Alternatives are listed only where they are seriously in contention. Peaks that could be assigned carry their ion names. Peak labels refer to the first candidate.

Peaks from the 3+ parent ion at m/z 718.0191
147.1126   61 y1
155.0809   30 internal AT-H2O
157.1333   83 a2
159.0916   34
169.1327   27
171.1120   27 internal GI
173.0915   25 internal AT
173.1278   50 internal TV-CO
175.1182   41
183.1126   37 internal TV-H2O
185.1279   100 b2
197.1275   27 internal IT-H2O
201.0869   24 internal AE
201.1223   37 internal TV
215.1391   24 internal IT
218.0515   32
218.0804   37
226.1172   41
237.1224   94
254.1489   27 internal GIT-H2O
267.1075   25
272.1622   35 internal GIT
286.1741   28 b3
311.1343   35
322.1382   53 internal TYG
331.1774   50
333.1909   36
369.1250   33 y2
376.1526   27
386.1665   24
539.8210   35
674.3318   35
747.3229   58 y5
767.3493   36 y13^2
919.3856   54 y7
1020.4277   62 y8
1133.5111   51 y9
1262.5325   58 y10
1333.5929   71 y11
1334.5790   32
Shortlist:
* LATYGITVAELTGDHQLC[Cysteinyl]K, 90%
Modifications: cysteinylation on C18; Formula: C92H150N24O31S2; Precursor error: +0.7 ppm; Explained intensity: 64%; Bonds covered: 11 of 18; Species: Homo sapiens

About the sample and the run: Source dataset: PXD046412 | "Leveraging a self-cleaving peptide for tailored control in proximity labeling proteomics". Organism(s): Homo sapiens. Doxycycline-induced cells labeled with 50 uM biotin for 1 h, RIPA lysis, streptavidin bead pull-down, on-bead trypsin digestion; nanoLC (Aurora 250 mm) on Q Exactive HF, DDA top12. The sample: material: cells; extract: streptavidin pull-down of biotinylated proteins. The digest was prepared with trypsin. Mass spectrometer used: Q Exactive HF. Multiply charged fragments may be listed at their singly charged m/z, since the data were charge-deconvoluted.